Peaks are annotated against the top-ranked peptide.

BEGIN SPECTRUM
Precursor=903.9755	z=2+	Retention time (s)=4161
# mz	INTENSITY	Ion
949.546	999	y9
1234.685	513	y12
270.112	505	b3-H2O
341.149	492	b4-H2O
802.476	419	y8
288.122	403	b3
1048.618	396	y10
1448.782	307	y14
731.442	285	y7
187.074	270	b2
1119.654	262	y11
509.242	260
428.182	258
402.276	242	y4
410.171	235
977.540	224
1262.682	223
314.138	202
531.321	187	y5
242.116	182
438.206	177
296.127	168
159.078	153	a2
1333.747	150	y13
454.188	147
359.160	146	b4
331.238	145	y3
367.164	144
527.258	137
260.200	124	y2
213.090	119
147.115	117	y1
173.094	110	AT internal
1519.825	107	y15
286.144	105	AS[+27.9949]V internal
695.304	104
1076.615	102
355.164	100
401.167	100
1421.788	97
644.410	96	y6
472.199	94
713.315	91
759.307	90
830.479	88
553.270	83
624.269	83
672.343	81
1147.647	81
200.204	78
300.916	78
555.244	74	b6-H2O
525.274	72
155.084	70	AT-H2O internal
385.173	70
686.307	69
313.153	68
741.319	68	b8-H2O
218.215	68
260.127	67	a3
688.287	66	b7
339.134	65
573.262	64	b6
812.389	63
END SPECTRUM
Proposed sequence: DATAS[+27.9949]VDAVFASIEAALK
Conf.: good
PTMs: formylation on S5
Precursor error: +17.6 ppm
Intensity explained: 62%
Protein: DNA-binding protein HU (KII88_07705, A0AB35G0M5)
Residues whose order the peaks leave open: D1-A2

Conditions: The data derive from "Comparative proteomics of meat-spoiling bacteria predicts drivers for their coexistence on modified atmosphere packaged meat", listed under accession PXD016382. The sample: material: bacterial cells; medium: meat simulation medium; time: exponential growth phase. The proteins were cleaved with trypsin. For these measurements the instrument was Q Exactive HF-X and fragmentation was done by HCD.